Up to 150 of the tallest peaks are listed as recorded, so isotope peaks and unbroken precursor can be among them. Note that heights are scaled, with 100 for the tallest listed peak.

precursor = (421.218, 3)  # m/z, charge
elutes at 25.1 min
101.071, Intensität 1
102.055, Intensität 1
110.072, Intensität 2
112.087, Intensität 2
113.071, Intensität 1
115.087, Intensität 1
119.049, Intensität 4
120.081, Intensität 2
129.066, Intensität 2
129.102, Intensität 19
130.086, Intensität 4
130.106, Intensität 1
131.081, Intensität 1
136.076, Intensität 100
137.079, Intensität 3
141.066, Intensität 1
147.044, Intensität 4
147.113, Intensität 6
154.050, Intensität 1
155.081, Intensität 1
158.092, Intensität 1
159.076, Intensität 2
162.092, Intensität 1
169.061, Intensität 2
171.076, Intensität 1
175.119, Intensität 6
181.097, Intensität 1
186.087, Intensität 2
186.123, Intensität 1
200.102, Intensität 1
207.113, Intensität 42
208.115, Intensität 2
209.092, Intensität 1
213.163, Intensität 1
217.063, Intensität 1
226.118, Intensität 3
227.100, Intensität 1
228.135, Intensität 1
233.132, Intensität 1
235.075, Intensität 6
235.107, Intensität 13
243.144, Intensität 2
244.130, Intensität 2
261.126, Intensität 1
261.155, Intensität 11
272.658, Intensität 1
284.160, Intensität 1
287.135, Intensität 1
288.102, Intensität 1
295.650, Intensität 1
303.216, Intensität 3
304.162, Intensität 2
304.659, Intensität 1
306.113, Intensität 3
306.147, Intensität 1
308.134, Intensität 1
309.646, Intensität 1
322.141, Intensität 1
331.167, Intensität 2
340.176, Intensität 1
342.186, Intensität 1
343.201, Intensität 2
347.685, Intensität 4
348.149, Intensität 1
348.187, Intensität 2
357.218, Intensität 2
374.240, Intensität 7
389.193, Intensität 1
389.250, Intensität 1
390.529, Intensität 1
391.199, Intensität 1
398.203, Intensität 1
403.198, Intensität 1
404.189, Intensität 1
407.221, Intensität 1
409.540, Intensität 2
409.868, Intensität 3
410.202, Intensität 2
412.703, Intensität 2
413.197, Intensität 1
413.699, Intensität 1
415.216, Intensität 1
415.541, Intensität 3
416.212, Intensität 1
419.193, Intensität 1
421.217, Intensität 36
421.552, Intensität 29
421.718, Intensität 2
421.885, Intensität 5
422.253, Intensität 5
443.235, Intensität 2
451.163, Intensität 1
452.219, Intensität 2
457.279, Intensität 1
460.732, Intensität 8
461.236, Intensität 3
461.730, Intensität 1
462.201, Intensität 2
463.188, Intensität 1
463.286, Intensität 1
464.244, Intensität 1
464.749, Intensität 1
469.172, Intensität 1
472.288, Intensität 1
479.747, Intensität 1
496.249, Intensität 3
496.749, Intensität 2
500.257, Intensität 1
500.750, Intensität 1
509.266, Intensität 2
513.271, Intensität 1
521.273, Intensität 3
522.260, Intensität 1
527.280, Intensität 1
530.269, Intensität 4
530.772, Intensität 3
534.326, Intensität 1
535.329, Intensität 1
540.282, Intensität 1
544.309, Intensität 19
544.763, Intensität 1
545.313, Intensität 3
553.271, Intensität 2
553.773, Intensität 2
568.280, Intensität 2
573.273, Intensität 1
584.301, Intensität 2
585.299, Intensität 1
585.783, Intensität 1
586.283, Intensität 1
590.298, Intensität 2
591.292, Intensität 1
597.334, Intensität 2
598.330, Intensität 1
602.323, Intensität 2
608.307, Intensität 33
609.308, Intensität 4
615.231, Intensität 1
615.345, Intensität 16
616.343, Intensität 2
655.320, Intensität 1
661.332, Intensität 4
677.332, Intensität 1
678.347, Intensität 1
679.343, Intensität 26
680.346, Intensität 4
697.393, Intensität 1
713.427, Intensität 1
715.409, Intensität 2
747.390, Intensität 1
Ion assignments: 101.071 -> immonium Q | 102.055 -> immonium E | 112.087 -> immonium R-NH3 | 120.081 -> immonium F | 158.092 -> a2 | 169.061 -> b2-NH3 | 175.119 -> y1 | 186.087 -> b2 | 287.135 -> y2-NH3 | 304.162 -> y2 | 342.186 -> b3 | 347.685 -> y5++ | 348.187 -> y5++ isotope | 403.198 -> y6-H2O++ | 415.216 -> precursor-H2O+++ | 415.541 -> precursor-NH3+++ | 421.217 -> precursor+++ | 421.552 -> precursor+++ isotope | 421.885 -> precursor+++ 2nd isotope | 443.235 -> y3-NH3 | 452.219 -> y7-NH3++ | 460.732 -> y7++ | 461.236 -> y7++ isotope | 479.747 -> b8++ | 530.269 -> y8-NH3++ | 530.772 -> y8-NH3++ isotope | 568.280 -> b5 | 590.298 -> y4-NH3 | 655.320 -> b6 | 677.332 -> y5-NH3
Proposed peptide: GQRPESFRER [good, 90%]
Calculated monoisotopic mass: 1260.6323 Da
Bond coverage: 6 of 9
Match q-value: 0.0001
Taxon: Mus musculus
Measured neutral mass: 1260.632 Da
Residues the ladder does not order: G1-Q2, P4-E5, F7-R8

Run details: The sample under study is from Mus musculus. Proteolysis was carried out with trypsin.